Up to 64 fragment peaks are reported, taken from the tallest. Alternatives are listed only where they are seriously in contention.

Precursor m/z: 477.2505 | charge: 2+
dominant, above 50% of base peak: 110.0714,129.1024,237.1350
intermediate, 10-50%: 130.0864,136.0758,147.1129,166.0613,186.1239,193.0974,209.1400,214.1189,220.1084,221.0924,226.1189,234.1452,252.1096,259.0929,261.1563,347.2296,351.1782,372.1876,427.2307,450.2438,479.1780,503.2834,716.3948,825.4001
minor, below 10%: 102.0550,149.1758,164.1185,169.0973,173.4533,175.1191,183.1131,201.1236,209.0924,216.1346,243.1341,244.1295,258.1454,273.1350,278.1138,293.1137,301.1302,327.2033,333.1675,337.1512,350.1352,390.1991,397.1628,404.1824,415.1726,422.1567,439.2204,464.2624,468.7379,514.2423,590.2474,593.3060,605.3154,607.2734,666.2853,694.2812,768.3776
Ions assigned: {"147.1129": "y1", "234.1452": "y2", "347.2296": "y3", "605.3154": "y5", "768.3776": "y6", "825.4001": "y7", "186.1239": "b2", "607.2734": "b5", "129.1024": "y1-H2O", "130.0864": "y1-NH3", "216.1346": "y2-H2O", "169.0973": "b2-NH3", "590.2474": "b5-NH3", "468.7379": "parent-NH3^2", "350.1352": "internal GYE", "422.1567": "internal YEE", "479.1780": "internal GYEE", "102.0550": "E immonium", "136.0758": "Y immonium"}
Likeliest peptide: KGYEELSK
Probability: 0.99
Runners-up: nothing close
Elemental formula: C42H68N10O15 | Calculated monoisotopic mass: 952.4866 Da | Bond coverage: 6 of 7 | Species: Fusobacterium nucleatum | Measured neutral mass: 952.486 Da | Order not fixed by the main ion series: none
Looks chimeric with: VHNVLENK/2 at m/z 476.76, with b2 237.1350, y2 261.1563, b3 351.1782, y3 390.1991, b4 450.2438, y4 503.2834, y6 716.3948

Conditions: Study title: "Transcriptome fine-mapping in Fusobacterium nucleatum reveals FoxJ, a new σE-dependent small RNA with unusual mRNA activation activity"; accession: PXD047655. The sample was prepared from Fusobacterium nucleatum subsp. nucleatum ATCC 23726. Conditions of this sample: strain: ATCC 23726; material: cells; genome: NZ_CP028109.1. Digestion of the proteins employed trypsin. Note that the data were acquired on Orbitrap Fusion with HCD fragmentation.